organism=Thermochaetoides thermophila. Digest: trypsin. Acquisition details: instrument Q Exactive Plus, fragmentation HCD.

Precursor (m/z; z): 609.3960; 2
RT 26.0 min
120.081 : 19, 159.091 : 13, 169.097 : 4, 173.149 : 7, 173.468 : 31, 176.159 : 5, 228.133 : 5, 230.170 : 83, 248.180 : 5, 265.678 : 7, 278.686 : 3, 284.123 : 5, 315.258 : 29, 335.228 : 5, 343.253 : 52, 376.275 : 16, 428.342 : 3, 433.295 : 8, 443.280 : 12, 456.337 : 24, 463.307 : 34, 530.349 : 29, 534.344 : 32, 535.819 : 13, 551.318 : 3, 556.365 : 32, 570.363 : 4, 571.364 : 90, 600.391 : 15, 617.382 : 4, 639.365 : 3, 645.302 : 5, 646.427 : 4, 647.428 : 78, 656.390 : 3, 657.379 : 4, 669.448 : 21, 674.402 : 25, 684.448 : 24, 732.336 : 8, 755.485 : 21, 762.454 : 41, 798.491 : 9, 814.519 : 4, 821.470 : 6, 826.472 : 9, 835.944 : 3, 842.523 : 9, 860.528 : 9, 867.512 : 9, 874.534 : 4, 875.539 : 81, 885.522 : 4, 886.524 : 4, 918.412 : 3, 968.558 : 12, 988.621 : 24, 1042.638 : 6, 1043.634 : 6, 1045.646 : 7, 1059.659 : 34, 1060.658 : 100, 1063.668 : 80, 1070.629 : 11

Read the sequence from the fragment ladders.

Given a precursor m/z of 609.3960 and a charge of 2+, the neutral mass equals 1216.777 Da.

The y series is read from the C-terminus and starts from water plus a proton (19.018):
y1 376.275: +357.257 = K(+229.16)
y2 463.307: +87.032 = S
y3 534.344: +71.037 = A
y4 647.428: +113.084 = L/I
y5 762.454: +115.026 = D
y6 875.539: +113.085 = L/I
From the last y ion to the whole peptide (MH+): 342.25 = L/I with the terminal +229.16

b series (read from the N-terminus; start 1.007, a proton):
b1 343.253: +342.246 = L/I with the terminal +229.16
b2 456.337: +113.084 = L/I
b3 571.364: +115.027 = D
b4 684.448: +113.084 = L/I
b5 755.485: +71.037 = A
b6 842.523: +87.038 = S
From the last b ion to the whole peptide (MH+ - H2O): 357.25 = K(+229.16)

The peptide [+229.1629]-ILDLASK[+229.1629] is the match, with a theoretical mass of 1216.780 Da. The ladders do not distinguish L from I.

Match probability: 99%
Peaks accounted for:
376.275 → y1
463.307 → y2
534.344 → y3
647.428 → y4
762.454 → y5
875.539 → y6
343.253 → b1
456.337 → b2
571.364 → b3
684.448 → b4
755.485 → b5
842.523 → b6
315.258 → a1
428.342 → a2
814.519 → a6
600.391 → prec-H2O++
230.170 → tag ion